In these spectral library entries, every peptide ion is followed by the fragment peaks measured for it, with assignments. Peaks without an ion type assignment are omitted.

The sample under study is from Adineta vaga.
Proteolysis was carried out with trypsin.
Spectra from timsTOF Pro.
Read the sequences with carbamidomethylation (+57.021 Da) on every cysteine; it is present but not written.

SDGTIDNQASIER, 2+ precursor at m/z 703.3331
932.444|100 = y8, 1045.529|45 = y9, 575.315|44 = y5, 817.417|40 = y7, 1405.663|35 = parent, 504.279|27 = y4, 343.126|21 = b4-H2O, 361.137|18 = b4, 456.211|17 = b5-H2O, 1203.599|13 = y11,
694.328|13 = parent-H2O^2, 417.246|10 = y3, 915.417|10 = y8-NH3, 593.294|9 = y11-H2O^2, 446.227|8 = a5, 831.343|7 = b8, 304.161|6 = y2, 1146.573|6 = y10, 589.248|6 = b6, 1028.501|6 = y9-NH3,
571.240|5 = b6-H2O, 902.387|4 = b9, 474.219|4 = b5
Conf.: 99%

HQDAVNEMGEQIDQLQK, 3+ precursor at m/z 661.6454
794.343|100 = b7, 631.342|58 = y5, 1058.549|54 = y9, 744.426|53 = y6, 665.301|36 = b6, 872.485|35 = y7, 551.258|32 = b5, 982.406|27 = b9, 925.383|24 = b8, 452.189|19 = b4,
1041.525|15 = y9-NH3, 777.320|12 = b7-NH3, 1111.446|12 = b10, 1190.593|11 = y10 M+1, 1189.589|11 = y10, 516.313|8 = y4, 614.313|8 = y5-NH3, 388.258|8 = y3, 1352.587|8 = b12, 1239.505|6 = b11,
595.296|6 = y10^2, 1002.537|6 = y8 M+1, 908.356|5 = b8-NH3, 620.255|5 = b11^2, 556.232|5 = b10^2, 984.505|5 = y8-NH3, 427.739|5 = y7-H2O^2, 766.349|5 = a7, 1001.527|5 = y8, 244.093|4 = internal QD,
1708.769|4 = b15
Conf.: 99%